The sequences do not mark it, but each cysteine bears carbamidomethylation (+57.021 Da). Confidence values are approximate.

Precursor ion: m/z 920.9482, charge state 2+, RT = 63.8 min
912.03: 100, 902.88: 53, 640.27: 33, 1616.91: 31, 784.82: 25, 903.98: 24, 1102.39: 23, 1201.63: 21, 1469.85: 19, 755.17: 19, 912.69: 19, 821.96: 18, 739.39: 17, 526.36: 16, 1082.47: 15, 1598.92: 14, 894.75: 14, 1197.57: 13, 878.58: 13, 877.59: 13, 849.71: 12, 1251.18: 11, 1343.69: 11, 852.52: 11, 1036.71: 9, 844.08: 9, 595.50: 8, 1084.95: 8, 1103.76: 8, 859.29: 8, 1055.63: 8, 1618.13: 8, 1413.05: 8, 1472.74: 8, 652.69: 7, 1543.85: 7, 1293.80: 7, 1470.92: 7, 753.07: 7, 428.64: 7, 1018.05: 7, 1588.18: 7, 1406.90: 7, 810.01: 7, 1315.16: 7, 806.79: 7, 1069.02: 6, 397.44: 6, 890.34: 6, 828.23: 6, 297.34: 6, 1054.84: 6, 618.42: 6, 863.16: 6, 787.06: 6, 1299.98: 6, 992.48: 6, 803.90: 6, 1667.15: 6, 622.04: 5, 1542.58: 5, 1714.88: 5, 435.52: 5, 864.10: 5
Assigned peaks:
397.44 → y3 +EDK[Label:13C(6)]
526.36 → y4 +E
640.27 → y5 +N
739.39 → y6 +V
852.52 → y7 +I
1082.47 → y9 +DD
1343.69 → y11 +NF
1472.74 → y12 +E
1543.85 → y13 +A
821.96 → y14^2+ +V
1102.39 → b10
1201.63 → b11 +V
595.50 → b6-NH3
912.03 → precursor-H2O^2+
Candidate sequences:
#1 VVVAENFDDIVNEEDK[Label:13C(6)], probability 0.99
Modifications: a heavy SILAC label on K16 | Calculated monoisotopic mass: 1839.8834 Da | Precursor mass error: -0.8 ppm | Matched intensity: 36% | Bond coverage: 10 of 15 | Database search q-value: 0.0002 | From protein: Protein disulfide-isomerase A3 (Pdia3, P27773) | Protein positions: 380-395 | Protein's organism: Mus musculus | Measured neutral mass: 1839.882 Da | Residues the ladder does not order: N6-F7, E14-K16

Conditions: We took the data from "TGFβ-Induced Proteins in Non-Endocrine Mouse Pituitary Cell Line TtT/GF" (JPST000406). Origin (species): Mus musculus. Sample details: strain: TtT/GF; material: cultured cells; silac mix: vehicle (light) and SB431542 TGFβ receptor I inhibitor (heavy); fraction: fraction 21. The protease here was trypsin. Data were collected on LTQ Orbitrap. Fragment tolerance: 0.5 m/z.